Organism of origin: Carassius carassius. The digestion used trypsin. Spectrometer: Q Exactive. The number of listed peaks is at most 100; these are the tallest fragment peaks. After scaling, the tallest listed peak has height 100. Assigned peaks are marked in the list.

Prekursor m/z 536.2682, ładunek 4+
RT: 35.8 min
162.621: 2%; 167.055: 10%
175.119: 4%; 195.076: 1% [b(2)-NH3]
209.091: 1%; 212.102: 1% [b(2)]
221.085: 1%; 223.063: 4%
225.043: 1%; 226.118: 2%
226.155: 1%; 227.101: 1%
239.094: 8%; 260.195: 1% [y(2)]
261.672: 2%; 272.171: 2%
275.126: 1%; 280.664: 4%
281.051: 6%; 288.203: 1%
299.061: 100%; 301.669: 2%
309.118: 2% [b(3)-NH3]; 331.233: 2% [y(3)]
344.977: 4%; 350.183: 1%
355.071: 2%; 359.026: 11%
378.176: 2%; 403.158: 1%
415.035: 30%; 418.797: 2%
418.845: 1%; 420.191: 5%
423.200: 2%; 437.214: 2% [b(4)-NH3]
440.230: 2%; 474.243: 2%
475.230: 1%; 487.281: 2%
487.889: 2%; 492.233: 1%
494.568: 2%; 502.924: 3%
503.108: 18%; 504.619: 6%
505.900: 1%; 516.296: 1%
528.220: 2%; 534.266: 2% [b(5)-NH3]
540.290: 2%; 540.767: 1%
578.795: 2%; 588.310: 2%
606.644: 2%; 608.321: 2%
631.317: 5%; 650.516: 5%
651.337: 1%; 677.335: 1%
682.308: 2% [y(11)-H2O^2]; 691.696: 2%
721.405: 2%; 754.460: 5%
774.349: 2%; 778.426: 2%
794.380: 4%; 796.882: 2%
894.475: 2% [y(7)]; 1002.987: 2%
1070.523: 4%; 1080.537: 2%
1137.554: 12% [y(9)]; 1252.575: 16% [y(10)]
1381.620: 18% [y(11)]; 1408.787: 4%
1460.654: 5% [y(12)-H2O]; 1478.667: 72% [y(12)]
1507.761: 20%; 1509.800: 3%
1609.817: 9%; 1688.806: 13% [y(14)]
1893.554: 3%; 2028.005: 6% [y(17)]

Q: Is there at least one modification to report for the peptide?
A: Negative.

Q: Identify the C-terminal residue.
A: Residue: lysine (K).

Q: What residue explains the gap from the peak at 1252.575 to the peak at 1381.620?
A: Taking the difference yields 129.045, in agreement with glutamate (E), residue mass 129.043.

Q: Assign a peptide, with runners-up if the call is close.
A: NPNKPLPEDNEEYRDALK
ID confidence: high

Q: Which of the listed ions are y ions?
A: y2, y3, y7, y9, y10, y11, y12, y14 and y17.

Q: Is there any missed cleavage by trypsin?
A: 1, C-terminal to R14.

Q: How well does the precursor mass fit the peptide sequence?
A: With a calculated m/z of 536.2670, the error comes to +2.2 ppm.

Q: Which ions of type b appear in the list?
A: b2.